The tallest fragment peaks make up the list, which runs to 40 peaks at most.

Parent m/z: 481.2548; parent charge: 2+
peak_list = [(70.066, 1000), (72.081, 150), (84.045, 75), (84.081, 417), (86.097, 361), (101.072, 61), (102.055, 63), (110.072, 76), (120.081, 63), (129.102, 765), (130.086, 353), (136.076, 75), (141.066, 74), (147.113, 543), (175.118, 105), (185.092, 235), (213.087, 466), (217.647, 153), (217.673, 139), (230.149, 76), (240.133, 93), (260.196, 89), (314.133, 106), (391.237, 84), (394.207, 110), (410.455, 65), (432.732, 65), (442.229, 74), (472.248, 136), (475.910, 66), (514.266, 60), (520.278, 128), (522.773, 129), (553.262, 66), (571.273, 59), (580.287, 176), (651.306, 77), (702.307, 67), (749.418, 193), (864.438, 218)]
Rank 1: PDTKEMLK
Certainty: firm
Molecular formula: C41H72N10O14S
Matched intensity: 77%
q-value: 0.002
From protein: Small ribosomal subunit protein eS17 (Rps17, P63276)
Residues: 100-107
Observed mass: 960.495 Da
Cleavage: one end was not made by the enzyme
Order not shown by the fragments: none
Fragment matches:
immonium P	70.066
immonium E-H2O	84.045
immonium K-NH3	84.081
immonium L/I	86.097
immonium E	102.055
y1-H2O	129.102
y1-NH3	130.086
y1	147.113
a2	185.092
b2	213.087
int TK	230.149
y2	260.196
b3	314.133
y3	391.237
y7 2+	432.732
b4	442.229
parent-H2O 2+	472.248
y4	520.278
b5-H2O	553.262
b5	571.273
b6	702.307
y6	749.418
y7	864.438

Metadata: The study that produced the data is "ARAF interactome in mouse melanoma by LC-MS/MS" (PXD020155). The origin of the sample is Mus musculus. Digestion enzyme: trypsin. Acquired on Q Exactive HF-X with HCD.